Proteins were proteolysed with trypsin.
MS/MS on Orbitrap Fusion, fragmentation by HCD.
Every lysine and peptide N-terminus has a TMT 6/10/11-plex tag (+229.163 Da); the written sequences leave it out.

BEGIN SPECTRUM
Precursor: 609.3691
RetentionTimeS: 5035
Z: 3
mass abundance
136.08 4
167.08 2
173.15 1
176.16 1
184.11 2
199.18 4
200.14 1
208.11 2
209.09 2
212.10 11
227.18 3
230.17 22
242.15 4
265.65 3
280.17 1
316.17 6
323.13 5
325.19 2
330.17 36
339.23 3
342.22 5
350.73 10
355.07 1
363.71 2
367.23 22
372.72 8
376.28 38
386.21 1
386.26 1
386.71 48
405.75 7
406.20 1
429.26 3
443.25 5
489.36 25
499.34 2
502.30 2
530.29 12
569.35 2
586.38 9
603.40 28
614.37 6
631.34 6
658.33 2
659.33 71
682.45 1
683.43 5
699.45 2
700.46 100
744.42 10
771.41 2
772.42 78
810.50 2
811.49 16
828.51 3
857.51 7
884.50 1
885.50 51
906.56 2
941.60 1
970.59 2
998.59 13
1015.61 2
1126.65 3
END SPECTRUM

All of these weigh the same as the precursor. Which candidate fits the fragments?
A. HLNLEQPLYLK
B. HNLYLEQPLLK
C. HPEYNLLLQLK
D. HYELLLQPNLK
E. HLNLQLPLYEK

D. Matched b and y ions: 3 for A, 3 for B, 3 for C, 18 for D and 2 for E.

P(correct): 0.99
Fragment assignments: 700.46: y4, 772.42: b4, 659.33: b3, 885.50: b5, 386.71: b4(2+), 376.28: y1, 330.17: b3(2+), 603.40: y3, 489.36: y2, 367.23: b1, 230.17: tag ion, 811.49: y5-NH3, 998.59: b6, 530.29: b2, 212.10: internal PN, 744.42: a4, 350.73: y4(2+), 586.38: y3-NH3, 857.51: a5, 631.34: a3, 443.25: b5(2+), 342.22: y4-NH3(2+), 683.43: y4-NH3, 199.18: internal LL-CO, 136.08: Y immonium, 242.15: internal LQ, 1126.65: b7, 339.23: a1, 828.51: y5, 265.65: b2(2+), 227.18: internal LL, 502.30: a2, 970.59: a6, 184.11: internal PN-CO, 325.19: internal PNL, 941.60: y6, 406.20: internal YEL, 682.45: y4-H2O